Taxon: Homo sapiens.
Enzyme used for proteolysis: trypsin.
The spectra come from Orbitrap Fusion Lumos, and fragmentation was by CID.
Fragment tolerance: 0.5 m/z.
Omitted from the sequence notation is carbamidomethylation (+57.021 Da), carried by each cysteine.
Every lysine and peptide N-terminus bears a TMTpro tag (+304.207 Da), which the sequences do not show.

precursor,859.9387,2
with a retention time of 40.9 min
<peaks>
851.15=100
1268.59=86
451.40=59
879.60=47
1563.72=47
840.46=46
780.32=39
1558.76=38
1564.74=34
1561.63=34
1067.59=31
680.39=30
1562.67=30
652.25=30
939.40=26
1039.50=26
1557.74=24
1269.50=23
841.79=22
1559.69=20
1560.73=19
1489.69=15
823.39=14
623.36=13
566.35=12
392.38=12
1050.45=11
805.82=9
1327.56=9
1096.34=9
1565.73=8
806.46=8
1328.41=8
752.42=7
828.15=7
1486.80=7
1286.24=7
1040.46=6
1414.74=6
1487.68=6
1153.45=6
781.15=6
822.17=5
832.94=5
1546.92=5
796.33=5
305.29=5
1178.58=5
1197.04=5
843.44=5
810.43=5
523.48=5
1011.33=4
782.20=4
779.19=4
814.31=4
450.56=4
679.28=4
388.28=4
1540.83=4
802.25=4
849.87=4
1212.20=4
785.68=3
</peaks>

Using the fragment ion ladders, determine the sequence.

Precursor: m/z 859.9387; charge: 2+; neutral mass: 1717.863 Da.

Take water plus a proton (19.018) as the start and read the y series from the C-terminus:
y1 451.40: +432.38 = K(+304.21)
y2 566.35: +114.95 = D
y3 623.36: +57.01 = G
y4 680.39: +57.03 = G
y5 840.46: +160.07 = C(+57.02)
y6 939.40: +98.94 = V
y7 1067.59: +128.19 = Q
y9 1327.56: +259.97 = tentatively E + M, or F + L/I, or L/I + M(+15.99), or P + Y, order unknown
Last y -> MH+ (whole peptide): 391.31 = S with the terminal +304.21

For the b series, read from the N-terminus and start from a proton (1.007):
b1 392.38: +391.37 = S with the terminal +304.21
b2 523.48: +131.10 = M
b3 652.25: +128.77 = E
b4 780.32: +128.07 = Q
b5 879.60: +99.28 = V
b6 1039.50: +159.90 = C(+57.02)
b ion 1153.45: +113.95 = perhaps N, or G + G
b ion 1268.59: +115.14 = D
Last b ion to MH+ minus water: 432.27 = K(+304.21)

With a calculated mass of 1717.862 Da, SMEQVCGGDK is the matched peptide.

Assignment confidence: very high
Peak identities: b1 392.38; y1 451.40; b2 523.48; y2 566.35; y3 623.36; b3 652.25; y4 680.39; a4 752.42; b4 780.32; b4 isotope 781.15; y5-NH3 823.39; y5 840.46; parent-H2O(2+) 851.15; b5 879.60; y6 939.40; b6 1039.50; b6 isotope 1040.46; y7-NH3 1050.45; y7 1067.59; b8 1153.45; y8-H2O 1178.58; b9 1268.59; b9 isotope 1269.50; y9 1327.56; y9 isotope 1328.41